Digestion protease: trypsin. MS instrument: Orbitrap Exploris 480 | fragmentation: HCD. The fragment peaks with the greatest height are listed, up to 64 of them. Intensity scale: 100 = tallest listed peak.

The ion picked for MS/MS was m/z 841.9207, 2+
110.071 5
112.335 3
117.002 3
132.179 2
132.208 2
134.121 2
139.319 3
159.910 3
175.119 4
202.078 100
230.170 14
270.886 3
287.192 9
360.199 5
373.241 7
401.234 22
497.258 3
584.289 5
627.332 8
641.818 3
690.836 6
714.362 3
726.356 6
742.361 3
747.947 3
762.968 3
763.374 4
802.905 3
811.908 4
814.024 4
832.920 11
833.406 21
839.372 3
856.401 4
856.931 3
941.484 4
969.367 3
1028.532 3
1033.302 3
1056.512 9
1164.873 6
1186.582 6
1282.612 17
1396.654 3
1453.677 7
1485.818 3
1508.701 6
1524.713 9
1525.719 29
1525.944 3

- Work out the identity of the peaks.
  110.071 is Imm-H | 175.119 is y1 | 230.170 is whole tag | 287.192 is b1 | 360.199 is y4 | 373.241 is a2 | 401.234 is b2 | 497.258 is y5 | 584.289 is y6 | 627.332 is b4 | 641.818 is y13 2+ | 690.836 is b12 2+ | 714.362 is b5 | 726.356 is b13 2+ | 742.361 is y8 | 832.920 is precursor-H2O 2+ | 833.406 is precursor-NH3 2+ | 839.372 is y9-NH3 | 856.401 is y9 | 941.484 is b7 | 1028.532 is b8 | 1056.512 is y11 | 1186.582 is b10 | 1282.612 is y13 | 1396.654 is y14

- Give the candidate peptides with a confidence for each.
  #1 (tmt)-GNPESLNSASHGAGR [0.99]

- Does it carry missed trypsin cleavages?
  No, none.